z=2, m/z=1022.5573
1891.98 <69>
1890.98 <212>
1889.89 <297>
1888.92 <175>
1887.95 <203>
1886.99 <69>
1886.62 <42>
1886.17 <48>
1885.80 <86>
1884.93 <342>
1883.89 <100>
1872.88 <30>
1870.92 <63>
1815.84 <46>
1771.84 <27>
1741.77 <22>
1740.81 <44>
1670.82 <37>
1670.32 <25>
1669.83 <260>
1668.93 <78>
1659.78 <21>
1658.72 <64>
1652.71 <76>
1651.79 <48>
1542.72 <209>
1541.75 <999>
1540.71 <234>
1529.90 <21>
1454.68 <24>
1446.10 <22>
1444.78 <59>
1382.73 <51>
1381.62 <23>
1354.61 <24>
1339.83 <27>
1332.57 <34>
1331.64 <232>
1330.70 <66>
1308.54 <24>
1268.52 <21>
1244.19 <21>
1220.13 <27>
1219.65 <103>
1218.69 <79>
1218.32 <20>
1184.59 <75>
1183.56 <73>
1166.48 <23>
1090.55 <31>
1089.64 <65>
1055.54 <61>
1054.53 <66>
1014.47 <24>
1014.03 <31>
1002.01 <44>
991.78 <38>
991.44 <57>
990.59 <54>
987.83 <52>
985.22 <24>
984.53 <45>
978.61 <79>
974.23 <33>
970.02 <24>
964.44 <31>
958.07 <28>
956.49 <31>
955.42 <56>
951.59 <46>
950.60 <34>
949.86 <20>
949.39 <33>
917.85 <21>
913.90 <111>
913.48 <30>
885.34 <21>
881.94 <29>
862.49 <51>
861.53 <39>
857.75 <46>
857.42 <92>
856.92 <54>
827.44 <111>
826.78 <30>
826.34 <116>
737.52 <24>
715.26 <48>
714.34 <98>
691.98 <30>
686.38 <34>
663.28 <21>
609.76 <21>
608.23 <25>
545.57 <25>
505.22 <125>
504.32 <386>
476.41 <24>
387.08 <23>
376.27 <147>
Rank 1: [TMTpro]-AQPIFEVEYFELVR
Posterior probability: 99%
Modified residues: a TMTpro tag on the N-terminus
Chemical formula: C91[13C]7H147N19[15N]2O26
Calculated mass: 2043.1002 Da
Precursor mass error: -0.1 ppm
Share of listed intensity explained: 25%
Bonds covered: 8 of 13
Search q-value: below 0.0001
Precursor neutral mass: 2043.100 Da
Stretches of unproven order: P3-I4, F10-R14
Assignments: 663.28 = y5; 826.34 = y6; 955.42 = y7; 1054.53 = y8; 1183.56 = y9; 1330.70 = y10; 1540.71 = y12; 1668.93 = y13; 376.27 = b1; 504.32 = b2; 714.34 = b4; 861.53 = b5; 990.59 = b6; 1089.64 = b7; 1218.69 = b8; 1381.62 = b9; 1166.48 = y9-NH3; 1651.79 = y13-NH3; 476.41 = a2; 686.38 = a4; 505.22 = b2 iso1; 715.26 = b4 iso1; 956.49 = y7 iso1; 1090.55 = b7 iso1

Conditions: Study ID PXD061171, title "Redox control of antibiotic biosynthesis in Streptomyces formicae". Species of origin: Streptomyces formicae. Sample conditions: material: whole-cell biomass; medium: SFM agar; time: 5 days growth. Enzymatic digestion was performed using trypsin. Setup: Orbitrap Eclipse, CID. Expect fragment mass errors of up to 0.5 m/z.